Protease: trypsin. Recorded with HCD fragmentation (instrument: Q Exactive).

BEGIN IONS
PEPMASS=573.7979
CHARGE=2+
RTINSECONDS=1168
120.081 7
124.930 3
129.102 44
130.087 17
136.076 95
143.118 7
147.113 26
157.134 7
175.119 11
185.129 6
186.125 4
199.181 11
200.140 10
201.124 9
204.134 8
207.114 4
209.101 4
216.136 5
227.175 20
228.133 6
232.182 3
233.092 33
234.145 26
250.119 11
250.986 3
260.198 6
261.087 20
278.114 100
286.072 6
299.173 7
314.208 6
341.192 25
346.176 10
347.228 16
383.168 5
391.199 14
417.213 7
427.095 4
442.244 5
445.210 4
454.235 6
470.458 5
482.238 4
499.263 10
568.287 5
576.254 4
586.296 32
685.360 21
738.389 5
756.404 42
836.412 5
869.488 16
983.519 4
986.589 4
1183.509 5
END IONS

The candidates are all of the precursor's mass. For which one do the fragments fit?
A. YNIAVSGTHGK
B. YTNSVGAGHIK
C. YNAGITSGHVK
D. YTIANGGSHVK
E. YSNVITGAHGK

A, sequence YNIAVSGTHGK. Compare the matched b and y ions: 12 for A, 3 for B, 4 for C, 2 for D and 4 for E.

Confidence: secure, 99%
Fragment matches: 129.102 (y1-H2O); 130.087 (y1-NH3); 136.076 (Y immonium); 147.113 (y1); 157.134 (internal IA-CO); 185.129 (internal IA); 186.125 (y2-H2O); 200.140 (internal NI-CO); 204.134 (y2); 228.133 (internal NI); 250.119 (a2); 261.087 (b2-NH3); 278.114 (b2); 299.173 (internal NIA); 341.192 (y3); 383.168 (internal SGTH); 391.199 (b3); 442.244 (y4); 445.210 (b4-NH3); 482.238 (y5-NH3); 499.263 (y5); 568.287 (y6-H2O); 586.296 (y6); 685.360 (y7); 738.389 (y8-H2O); 756.404 (y8); 869.488 (y9); 983.519 (y10)